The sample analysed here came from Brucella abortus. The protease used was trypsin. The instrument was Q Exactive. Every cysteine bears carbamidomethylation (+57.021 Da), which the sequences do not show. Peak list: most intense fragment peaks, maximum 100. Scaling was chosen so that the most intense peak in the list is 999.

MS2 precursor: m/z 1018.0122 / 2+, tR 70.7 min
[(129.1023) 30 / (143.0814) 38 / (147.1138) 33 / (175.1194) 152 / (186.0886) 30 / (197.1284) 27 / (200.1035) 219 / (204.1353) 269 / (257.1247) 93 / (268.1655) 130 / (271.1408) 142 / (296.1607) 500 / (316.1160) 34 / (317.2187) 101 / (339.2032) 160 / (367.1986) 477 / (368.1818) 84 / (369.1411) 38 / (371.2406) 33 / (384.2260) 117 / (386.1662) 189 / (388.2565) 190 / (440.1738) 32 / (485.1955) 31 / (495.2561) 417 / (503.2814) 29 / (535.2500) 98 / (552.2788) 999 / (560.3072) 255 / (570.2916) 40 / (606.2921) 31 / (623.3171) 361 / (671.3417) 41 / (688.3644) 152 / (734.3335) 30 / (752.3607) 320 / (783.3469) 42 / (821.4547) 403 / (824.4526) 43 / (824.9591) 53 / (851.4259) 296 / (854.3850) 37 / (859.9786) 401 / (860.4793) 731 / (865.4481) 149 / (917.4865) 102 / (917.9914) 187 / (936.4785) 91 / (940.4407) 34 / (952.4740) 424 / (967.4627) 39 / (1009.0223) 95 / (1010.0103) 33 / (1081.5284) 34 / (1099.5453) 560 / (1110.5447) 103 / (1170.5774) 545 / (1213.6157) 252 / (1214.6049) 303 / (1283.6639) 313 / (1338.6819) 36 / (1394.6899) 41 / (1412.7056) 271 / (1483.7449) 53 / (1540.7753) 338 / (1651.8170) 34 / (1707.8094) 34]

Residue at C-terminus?
The residue is lysine (K).

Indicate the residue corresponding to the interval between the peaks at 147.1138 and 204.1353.
Spacing 57.0215 -> glycine (G), residue mass 57.0215.

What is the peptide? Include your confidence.
[-17.0265]-QLAAQGAELAFTYQGDALGK, very high, 99%

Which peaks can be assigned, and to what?
129.10 -> y1-H2O, 143.08 -> internal AA, 147.11 -> y1, 186.09 -> internal QG, 197.13 -> a2, 200.10 -> internal AQ, 204.14 -> y2, 257.12 -> internal AQG, 268.17 -> a3, 271.14 -> internal AAQ, 296.16 -> b3, 317.22 -> y3, 339.20 -> a4, 367.20 -> b4, 384.23 -> internal LAAQ, 386.17 -> internal QGAE, 388.26 -> y4, 495.26 -> b5, 503.28 -> y5, 535.25 -> b6-NH3, 552.28 -> b6, 560.31 -> y6, 606.29 -> b7-NH3, 623.32 -> b7, 671.34 -> y7-NH3, 688.36 -> y7, 752.36 -> b8, 851.43 -> y8, 865.45 -> b9, 936.48 -> b10, 952.47 -> y9, 1081.53 -> y10-H2O, 1099.55 -> y10, 1170.58 -> y11, 1283.66 -> y12, 1394.69 -> y13-H2O, 1412.71 -> y13, 1483.74 -> y14, 1540.78 -> y15, 1651.82 -> y16-NH3

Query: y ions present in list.
y1, y2, y3, y4, y5, y6, y7, y8, y9, y10, y11, y12, y13, y14 and y15.

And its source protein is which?
Enoyl-[acyl-carrier-protein] reductase [NADH] (fabI-2, Q57A95), residues 28 to 47.

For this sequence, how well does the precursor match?
Theoretical m/z = 1018.0102, thus error = +2.0 ppm.

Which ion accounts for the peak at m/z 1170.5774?
m/z 1170.5774 is labelled y11, which refers to the last 11 residues (AFTYQGDALGK), charge 1+.